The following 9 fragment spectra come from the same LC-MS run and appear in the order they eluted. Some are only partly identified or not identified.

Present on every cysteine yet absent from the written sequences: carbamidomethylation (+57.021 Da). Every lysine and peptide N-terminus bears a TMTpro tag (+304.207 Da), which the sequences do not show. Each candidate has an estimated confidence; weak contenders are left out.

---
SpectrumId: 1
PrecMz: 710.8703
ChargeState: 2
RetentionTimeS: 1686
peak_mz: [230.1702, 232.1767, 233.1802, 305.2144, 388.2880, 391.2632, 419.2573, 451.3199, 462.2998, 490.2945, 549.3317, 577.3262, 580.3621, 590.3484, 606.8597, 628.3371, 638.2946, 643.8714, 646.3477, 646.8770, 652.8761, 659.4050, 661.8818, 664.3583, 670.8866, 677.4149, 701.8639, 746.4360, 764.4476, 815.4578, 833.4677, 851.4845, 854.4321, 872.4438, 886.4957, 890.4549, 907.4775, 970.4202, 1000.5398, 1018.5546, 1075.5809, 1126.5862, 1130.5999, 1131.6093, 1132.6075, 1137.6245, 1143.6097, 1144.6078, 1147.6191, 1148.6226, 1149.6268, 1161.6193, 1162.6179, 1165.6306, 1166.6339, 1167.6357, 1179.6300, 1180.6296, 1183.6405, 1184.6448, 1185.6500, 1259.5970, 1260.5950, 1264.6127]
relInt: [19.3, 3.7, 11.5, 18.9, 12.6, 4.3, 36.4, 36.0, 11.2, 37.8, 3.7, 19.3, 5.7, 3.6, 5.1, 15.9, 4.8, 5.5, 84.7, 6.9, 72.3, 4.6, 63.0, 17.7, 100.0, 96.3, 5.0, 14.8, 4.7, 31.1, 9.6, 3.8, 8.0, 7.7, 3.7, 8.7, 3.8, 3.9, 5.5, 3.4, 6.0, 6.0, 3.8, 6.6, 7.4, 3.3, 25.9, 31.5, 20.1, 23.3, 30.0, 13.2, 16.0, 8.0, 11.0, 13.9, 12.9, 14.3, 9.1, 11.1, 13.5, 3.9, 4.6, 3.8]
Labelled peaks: [(677.4149, "y3"), (646.3477, "b4-H3PO4"), (661.8818, "p-H3PO4^2+"), (490.2945, "b2"), (419.2573, "b1"), (451.3199, "y1"), (577.3262, "b3"), (305.2144, "whole tag"), (746.4360, "y4-H3PO4"), (462.2998, "a2"), (833.4677, "y5-H3PO4"), (872.4438, "b6-H3PO4"), (580.3621, "y2"), (701.8639, "p-H2O^2+"), (659.4050, "y3-H2O"), (391.2632, "a1"), (970.4202, "b6"), (549.3317, "a3")]
Sequences that fit:
- NASS(ph)PEK, 0.98

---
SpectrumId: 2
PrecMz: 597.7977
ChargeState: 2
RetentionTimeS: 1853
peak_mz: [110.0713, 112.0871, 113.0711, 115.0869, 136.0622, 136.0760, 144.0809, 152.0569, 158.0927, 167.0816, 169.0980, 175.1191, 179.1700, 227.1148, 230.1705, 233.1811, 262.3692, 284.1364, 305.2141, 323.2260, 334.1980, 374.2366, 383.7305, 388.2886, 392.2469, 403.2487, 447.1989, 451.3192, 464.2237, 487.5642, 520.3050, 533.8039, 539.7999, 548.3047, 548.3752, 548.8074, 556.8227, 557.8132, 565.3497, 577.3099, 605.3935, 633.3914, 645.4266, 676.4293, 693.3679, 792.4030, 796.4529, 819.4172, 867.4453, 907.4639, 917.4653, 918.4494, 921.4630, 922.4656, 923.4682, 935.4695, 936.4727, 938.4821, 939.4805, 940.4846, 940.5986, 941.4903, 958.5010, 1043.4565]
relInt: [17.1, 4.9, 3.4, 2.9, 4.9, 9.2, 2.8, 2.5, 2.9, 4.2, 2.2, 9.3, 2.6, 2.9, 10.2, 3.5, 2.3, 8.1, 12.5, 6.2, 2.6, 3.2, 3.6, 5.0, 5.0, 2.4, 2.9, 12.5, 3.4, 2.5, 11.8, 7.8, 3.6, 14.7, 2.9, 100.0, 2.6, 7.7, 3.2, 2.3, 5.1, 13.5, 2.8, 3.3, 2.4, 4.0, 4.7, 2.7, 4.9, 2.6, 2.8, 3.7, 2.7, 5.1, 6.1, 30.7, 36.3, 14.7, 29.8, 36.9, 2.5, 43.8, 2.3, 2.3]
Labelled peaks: [(548.8074, "p-H3PO4^2+"), (633.3914, "b3"), (305.2141, "whole tag"), (520.3050, "b2"), (175.1191, "y1"), (136.0760, "immonium Y"), (605.3935, "a3"), (392.2469, "b1"), (112.0871, "immonium R-NH3"), (796.4529, "b4"), (464.2237, "y4-H3PO4"), (158.0927, "y1-NH3"), (577.3099, "y5-H3PO4")]
Sequences that fit:
- SQIYGS(ph)R, 0.98

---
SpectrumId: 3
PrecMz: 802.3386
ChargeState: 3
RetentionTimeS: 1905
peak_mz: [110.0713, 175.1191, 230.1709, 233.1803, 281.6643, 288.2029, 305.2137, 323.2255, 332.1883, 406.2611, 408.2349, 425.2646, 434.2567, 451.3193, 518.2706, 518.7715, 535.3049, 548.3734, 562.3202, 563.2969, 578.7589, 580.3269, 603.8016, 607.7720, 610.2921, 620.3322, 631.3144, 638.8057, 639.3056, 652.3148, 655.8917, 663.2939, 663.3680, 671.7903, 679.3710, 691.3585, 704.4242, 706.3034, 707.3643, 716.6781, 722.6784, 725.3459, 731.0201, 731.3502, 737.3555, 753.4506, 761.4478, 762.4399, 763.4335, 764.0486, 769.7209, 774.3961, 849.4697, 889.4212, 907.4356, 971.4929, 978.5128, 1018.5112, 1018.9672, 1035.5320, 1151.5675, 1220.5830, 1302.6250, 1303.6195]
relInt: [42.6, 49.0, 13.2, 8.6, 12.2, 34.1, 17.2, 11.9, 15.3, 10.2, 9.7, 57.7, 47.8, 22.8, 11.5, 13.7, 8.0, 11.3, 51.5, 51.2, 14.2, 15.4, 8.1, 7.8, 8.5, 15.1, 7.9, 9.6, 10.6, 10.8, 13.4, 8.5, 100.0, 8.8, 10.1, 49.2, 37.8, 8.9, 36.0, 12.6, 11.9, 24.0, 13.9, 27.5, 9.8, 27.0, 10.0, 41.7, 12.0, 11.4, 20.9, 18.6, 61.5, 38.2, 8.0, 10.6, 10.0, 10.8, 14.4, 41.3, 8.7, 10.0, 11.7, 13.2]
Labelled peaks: [(663.3680, "y5"), (849.4697, "y7"), (425.2646, "y3"), (562.3202, "y4"), (563.2969, "b2"), (691.3585, "b3"), (175.1191, "y1"), (434.2567, "b1"), (110.0713, "immonium H"), (762.4399, "y6"), (1035.5320, "y9"), (889.4212, "b5-H2O"), (288.2029, "y2"), (774.3961, "b4-H2O"), (305.2137, "whole tag"), (332.1883, "y5^2+"), (518.7715, "y9^2+ isotope"), (281.6643, "y4^2+"), (518.2706, "y9^2+"), (1018.5112, "y9-NH3"), (406.2611, "a1"), (978.5128, "y8"), (408.2349, "y3-NH3"), (610.2921, "y11-H3PO4^2+"), (907.4356, "b5"), (535.3049, "a2")]
Sequences that fit:
- EEQTDT(ph)S(ph)DGESVTHHIR, 0.80
- EEQT(ph)DTS(ph)DGESVTHHIR, 0.15
These differ only in where the modification sits.

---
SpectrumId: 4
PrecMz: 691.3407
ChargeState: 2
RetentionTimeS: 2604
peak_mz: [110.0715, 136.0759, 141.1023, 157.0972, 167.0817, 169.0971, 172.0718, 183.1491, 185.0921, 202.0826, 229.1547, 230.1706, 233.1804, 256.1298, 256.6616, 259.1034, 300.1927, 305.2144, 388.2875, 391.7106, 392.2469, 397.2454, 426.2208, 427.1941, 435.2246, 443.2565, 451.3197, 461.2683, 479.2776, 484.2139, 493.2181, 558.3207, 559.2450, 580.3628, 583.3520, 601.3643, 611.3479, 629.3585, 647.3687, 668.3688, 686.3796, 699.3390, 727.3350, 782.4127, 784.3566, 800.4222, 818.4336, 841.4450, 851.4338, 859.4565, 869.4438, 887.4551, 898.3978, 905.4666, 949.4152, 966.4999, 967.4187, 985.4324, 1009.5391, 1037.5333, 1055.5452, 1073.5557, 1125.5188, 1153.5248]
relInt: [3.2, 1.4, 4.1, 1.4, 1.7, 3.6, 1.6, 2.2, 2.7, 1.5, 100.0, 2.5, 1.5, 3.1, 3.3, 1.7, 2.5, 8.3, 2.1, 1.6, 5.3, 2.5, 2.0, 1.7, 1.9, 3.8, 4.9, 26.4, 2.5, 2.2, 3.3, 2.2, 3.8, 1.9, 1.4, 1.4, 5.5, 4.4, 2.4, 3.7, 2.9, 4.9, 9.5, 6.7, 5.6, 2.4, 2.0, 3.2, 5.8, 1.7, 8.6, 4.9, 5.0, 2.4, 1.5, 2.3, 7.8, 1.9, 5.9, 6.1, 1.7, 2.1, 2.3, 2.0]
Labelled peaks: [(229.1547, "y2"), (461.2683, "b2-H3PO4"), (727.3350, "b4"), (305.2144, "whole tag"), (967.4187, "b7-H2O"), (784.3566, "b5"), (392.2469, "b1"), (898.3978, "b6"), (699.3390, "a4"), (887.4551, "b7-H3PO4"), (629.3585, "b4-H3PO4"), (141.1023, "int. PA-CO"), (559.2450, "b2"), (169.0971, "int. PA"), (256.1298, "int. SPA"), (686.3796, "b5-H3PO4"), (185.0921, "int. SP"), (300.1927, "y3"), (397.2454, "y4"), (800.4222, "b6-H3PO4"), (558.3207, "b3-H3PO4"), (1153.5248, "b9"), (985.4324, "b7"), (1055.5452, "b9-H3PO4"), (427.1941, "int. PAGNS"), (167.0817, "int. SP-H2O"), (259.1034, "int. GNS"), (172.0718, "int. GN"), (202.0826, "int. NS"), (157.0972, "int. SP-CO")]
Sequences that fit:
- SS(ph)PAGNSPAPL, 0.99

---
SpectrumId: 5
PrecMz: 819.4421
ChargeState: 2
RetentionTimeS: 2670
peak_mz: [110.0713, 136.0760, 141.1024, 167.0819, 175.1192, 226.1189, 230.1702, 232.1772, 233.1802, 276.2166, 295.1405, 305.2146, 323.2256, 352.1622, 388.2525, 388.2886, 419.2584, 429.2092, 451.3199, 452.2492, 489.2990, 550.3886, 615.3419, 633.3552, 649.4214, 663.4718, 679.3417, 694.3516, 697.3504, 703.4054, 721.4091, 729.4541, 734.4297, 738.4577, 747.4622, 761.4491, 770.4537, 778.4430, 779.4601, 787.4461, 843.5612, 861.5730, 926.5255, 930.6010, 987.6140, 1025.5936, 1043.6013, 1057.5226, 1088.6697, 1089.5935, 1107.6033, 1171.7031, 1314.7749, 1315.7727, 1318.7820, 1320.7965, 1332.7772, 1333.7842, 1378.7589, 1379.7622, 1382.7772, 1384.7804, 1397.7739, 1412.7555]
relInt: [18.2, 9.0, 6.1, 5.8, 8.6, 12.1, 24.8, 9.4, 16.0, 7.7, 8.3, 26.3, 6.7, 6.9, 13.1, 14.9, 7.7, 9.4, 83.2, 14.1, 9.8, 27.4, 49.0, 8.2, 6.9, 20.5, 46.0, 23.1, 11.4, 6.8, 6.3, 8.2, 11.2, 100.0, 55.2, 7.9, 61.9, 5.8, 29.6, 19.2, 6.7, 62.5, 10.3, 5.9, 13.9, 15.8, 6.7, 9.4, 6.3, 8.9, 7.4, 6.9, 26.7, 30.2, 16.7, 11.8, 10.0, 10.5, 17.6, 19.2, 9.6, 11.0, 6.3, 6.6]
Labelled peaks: [(451.3199, "y1"), (861.5730, "y5"), (770.4537, "p-H3PO4^2+"), (679.3417, "b4-H3PO4"), (550.3886, "y2"), (305.2146, "whole tag"), (663.4718, "y3"), (787.4461, "p-CH4SO^2+"), (452.2492, "b1"), (987.6140, "y7-H3PO4"), (489.2990, "b2-CH4SO"), (1089.5935, "b8-H3PO4"), (843.5612, "y5-H2O"), (1088.6697, "y8-H3PO4"), (930.6010, "y6-H3PO4")]
Sequences that fit:
- M(ox)TGS(ph)PTLVK, 0.98

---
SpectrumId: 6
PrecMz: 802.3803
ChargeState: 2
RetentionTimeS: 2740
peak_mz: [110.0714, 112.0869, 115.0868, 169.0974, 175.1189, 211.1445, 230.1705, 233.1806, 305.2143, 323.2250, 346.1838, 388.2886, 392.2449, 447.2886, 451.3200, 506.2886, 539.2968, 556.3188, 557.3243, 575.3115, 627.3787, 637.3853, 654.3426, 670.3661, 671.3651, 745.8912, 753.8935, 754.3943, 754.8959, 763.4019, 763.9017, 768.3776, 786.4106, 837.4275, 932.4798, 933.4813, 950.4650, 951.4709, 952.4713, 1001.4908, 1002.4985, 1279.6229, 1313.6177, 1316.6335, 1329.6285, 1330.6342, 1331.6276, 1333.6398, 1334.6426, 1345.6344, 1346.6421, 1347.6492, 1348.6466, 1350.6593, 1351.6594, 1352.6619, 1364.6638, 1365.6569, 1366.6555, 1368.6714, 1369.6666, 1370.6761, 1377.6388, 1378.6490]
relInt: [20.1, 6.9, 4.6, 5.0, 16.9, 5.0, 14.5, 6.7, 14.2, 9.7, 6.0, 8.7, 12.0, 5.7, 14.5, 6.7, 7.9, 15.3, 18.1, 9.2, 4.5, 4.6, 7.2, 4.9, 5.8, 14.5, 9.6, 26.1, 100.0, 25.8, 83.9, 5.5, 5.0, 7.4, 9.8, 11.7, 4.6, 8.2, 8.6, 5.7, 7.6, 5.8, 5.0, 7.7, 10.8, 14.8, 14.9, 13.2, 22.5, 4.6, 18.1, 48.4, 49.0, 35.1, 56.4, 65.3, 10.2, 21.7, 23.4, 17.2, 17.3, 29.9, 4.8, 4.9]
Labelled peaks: [(175.1189, "y1"), (556.3188, "y5"), (305.2143, "whole tag"), (392.2449, "b1"), (575.3115, "b3-H3PO4"), (539.2968, "y5-NH3"), (112.0869, "immonium R-NH3"), (506.2886, "b2"), (346.1838, "y3"), (670.3661, "y6"), (950.4650, "b6-H3PO4")]
Sequences that fit:
- SNS(ph)FNNPLGNR, 0.90

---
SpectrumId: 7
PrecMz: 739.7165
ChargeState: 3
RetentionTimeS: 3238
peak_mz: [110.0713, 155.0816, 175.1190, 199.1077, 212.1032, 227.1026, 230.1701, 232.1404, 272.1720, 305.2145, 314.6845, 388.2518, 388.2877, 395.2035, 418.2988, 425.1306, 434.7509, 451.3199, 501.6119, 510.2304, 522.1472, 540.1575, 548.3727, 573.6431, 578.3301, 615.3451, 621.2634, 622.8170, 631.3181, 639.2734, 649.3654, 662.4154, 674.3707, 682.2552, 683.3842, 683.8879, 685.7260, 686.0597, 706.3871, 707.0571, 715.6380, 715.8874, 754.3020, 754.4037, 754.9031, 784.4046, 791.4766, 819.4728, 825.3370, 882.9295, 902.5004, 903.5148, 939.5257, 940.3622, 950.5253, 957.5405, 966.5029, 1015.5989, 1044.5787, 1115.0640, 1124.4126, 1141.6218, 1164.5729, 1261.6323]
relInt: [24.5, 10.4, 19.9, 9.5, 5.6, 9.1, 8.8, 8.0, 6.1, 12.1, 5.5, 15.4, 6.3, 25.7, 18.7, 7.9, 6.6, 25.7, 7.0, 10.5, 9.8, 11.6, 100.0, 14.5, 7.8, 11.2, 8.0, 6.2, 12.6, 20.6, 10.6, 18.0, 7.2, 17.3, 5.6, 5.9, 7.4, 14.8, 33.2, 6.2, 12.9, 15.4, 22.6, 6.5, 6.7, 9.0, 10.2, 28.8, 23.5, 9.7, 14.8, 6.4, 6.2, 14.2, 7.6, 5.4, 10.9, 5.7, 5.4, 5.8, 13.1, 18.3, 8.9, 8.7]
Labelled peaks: [(548.3727, "y2"), (706.3871, "b4"), (819.4728, "b5"), (451.3199, "y1"), (110.0713, "immonium H"), (418.2988, "b1"), (662.4154, "y3"), (305.2145, "whole tag"), (966.5029, "b6"), (649.3654, "b3"), (791.4766, "a5"), (578.3301, "b2"), (434.7509, "y5-H3PO4^2+"), (707.0571, "p-H3PO4^3+"), (939.5257, "y6-H3PO4"), (1015.5989, "b7-CH4SO")]
Sequences that fit:
- LCAGIM(ox)ITAS(ph)HNPK, 0.75
- LCAGIM(ox)IT(ph)ASHNPK, 0.25
These differ only in where the modification sits.

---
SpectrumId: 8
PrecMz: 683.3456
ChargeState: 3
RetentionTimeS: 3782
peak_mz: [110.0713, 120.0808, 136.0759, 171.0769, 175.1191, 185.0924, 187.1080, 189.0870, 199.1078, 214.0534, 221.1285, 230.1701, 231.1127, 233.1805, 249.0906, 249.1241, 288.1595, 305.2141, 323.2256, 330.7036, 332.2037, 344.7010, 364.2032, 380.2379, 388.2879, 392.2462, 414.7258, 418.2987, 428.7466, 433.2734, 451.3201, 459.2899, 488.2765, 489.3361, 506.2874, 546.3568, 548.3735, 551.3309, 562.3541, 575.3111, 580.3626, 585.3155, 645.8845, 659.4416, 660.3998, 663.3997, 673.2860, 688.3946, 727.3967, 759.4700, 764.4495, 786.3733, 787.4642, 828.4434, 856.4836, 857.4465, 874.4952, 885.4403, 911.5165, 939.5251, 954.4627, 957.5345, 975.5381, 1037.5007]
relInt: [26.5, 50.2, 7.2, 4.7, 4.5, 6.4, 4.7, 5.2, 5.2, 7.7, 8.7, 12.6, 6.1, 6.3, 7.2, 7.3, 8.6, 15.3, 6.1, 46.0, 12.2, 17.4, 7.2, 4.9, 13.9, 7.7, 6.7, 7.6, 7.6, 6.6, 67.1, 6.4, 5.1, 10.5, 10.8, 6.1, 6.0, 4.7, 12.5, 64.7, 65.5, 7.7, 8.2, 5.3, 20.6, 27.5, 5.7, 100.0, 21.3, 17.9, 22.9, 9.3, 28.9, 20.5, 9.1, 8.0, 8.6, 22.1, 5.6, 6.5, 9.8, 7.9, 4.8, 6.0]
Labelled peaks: [(688.3946, "b4-H3PO4"), (451.3201, "y1"), (580.3626, "y2"), (575.3111, "b3-H3PO4"), (120.0808, "immonium F"), (787.4642, "b5-H3PO4"), (663.3997, "y3-CH4SO"), (764.4495, "y4-CH4SO"), (885.4403, "b5"), (727.3967, "y3"), (828.4434, "y4"), (305.2141, "whole tag"), (562.3541, "y2-H2O"), (332.2037, "y3-CH4SO^2+"), (506.2874, "b2"), (954.4627, "b6-H2O"), (786.3733, "b4"), (221.1285, "int. TF-CO"), (874.4952, "b6-H3PO4"), (857.4465, "a5"), (392.2462, "b1"), (249.1241, "int. TF"), (364.2032, "y3^2+"), (249.0906, "int. TM(ox)"), (414.7258, "y4^2+"), (231.1127, "int. TF-H2O"), (673.2860, "b3"), (911.5165, "y5-CH4SO"), (189.0870, "int. ST"), (488.2765, "b2-H2O"), (975.5381, "b7-H3PO4"), (187.1080, "int. VS"), (171.0769, "int. ST-H2O")]
Sequences that fit:
- SNS(ph)LVSTFTM(ox)EK, 0.98

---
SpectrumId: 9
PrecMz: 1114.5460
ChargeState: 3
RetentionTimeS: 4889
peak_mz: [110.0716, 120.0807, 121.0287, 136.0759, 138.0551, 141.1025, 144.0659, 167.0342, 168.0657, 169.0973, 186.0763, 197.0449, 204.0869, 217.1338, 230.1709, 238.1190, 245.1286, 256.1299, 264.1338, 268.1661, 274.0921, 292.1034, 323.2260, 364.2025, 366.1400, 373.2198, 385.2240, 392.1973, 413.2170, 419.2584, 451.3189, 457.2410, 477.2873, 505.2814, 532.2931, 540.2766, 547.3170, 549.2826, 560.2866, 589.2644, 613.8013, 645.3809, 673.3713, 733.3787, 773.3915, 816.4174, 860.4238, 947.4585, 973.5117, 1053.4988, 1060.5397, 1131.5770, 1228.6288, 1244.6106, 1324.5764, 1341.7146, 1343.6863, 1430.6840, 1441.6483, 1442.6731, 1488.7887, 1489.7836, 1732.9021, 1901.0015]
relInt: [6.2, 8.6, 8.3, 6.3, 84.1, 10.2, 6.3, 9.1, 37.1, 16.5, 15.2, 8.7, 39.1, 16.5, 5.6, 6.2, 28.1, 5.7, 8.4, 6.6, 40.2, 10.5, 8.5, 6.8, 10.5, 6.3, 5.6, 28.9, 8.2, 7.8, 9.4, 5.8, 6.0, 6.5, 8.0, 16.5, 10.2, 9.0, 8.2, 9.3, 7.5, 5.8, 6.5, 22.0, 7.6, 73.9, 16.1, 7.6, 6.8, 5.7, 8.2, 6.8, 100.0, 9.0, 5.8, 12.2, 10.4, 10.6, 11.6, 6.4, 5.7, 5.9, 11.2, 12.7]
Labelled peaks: [(1228.6288, "y12"), (816.4174, "b5-H3PO4"), (392.1973, "int. PFF"), (733.3787, "b4"), (860.4238, "y8"), (1901.0015, "y18"), (1341.7146, "y13"), (1441.6483, "b10"), (1732.9021, "y16"), (1343.6863, "b10-H3PO4"), (547.3170, "b2"), (1244.6106, "b9-H3PO4"), (120.0807, "immonium F"), (413.2170, "int. PAPF"), (560.2866, "int. PAPFF"), (1060.5397, "y10"), (419.2584, "b1"), (773.3915, "y7"), (973.5117, "y9"), (1131.5770, "y11"), (268.1661, "int. VPA"), (505.2814, "int. PFFL"), (673.3713, "int. PAPFFL"), (373.2198, "y3"), (238.1190, "int. PAS-H2O"), (1489.7836, "y14 isotope"), (1324.5764, "b9-H2O"), (457.2410, "y4-NH3"), (1488.7887, "y14"), (256.1299, "int. PAS")]
Sequences that fit:
- NQGET(ph)PTTEVPAPFFLPASLSANNTPTR, 0.95

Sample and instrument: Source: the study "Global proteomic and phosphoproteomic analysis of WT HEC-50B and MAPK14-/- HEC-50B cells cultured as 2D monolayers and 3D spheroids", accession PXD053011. Material from Homo sapiens was analysed. Conditions of this sample: strain: HEC-50B; material: cells; time: 12 days culture; extract: phosphopeptides (Fe-NTA enrichment); mixed conditions: wild type and MAPK14 knockout, 2D monolayer and 3D spheroid; fraction: 4. Protease: trypsin. Tandem mass spectra were obtained on Orbitrap Exploris 480 by means of HCD fragmentation.